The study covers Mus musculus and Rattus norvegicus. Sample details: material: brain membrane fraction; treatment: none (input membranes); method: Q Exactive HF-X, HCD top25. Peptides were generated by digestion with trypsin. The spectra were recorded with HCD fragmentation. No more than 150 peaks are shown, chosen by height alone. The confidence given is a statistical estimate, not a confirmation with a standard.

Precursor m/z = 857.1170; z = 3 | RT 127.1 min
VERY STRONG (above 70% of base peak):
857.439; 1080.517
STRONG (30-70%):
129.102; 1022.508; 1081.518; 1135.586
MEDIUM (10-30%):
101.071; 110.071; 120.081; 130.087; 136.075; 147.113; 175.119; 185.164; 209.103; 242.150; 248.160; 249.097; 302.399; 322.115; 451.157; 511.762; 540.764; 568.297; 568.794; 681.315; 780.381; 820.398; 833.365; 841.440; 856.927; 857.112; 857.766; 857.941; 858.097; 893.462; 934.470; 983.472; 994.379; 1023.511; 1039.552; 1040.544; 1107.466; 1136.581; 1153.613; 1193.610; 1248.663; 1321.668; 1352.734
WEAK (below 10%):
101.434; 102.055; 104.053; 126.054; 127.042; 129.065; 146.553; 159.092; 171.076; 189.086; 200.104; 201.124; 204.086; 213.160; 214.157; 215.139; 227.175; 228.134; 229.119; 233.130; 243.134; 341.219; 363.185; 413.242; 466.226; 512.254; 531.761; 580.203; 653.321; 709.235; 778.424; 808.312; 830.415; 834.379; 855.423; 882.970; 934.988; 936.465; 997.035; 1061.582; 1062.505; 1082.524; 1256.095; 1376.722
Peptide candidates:
#1 NMGAHAVVLELLQIPYEKAEDTK - 0.99
PTMs: none | Molecular formula: C114H185N29O36S | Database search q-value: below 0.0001 | Precursor neutral mass: 2568.329 Da
Matched peaks:
147.113	y1
248.160	y2
363.185	y3
820.398	y7
983.472	y8
1080.517	y9
540.764	y9²⁺
1193.610	y10
1321.668	y11
681.315	b7
780.381	b8
893.462	b9
1022.508	b10
511.762	b10²⁺
1135.586	b11
568.297	b11²⁺
1248.663	b12
1376.722	b13
1039.552	b19²⁺
129.102	y1-H2O
130.087	y1-NH3
1062.505	y9-H2O
531.761	y9-H2O²⁺
830.415	y14-NH3²⁺
1153.613	y21-H2O²⁺
653.321	a7
857.112	precursor³⁺
129.065	int GA
185.164	int VL-CO
209.103	int AH
213.160	int VL
214.157	int LQ-CO
215.139	int LE-CO
227.175	int LL
242.150	int LQ
243.134	int LE
101.071	imm. Q
102.055	imm. E
104.053	imm. M
110.071	imm. H
136.075	imm. Y
512.254	b10²⁺ M+1
568.794	b11²⁺ M+1
1023.511	b10 M+1
1081.518	y9 M+1
1082.524	y9 M+2
1136.581	b11 M+1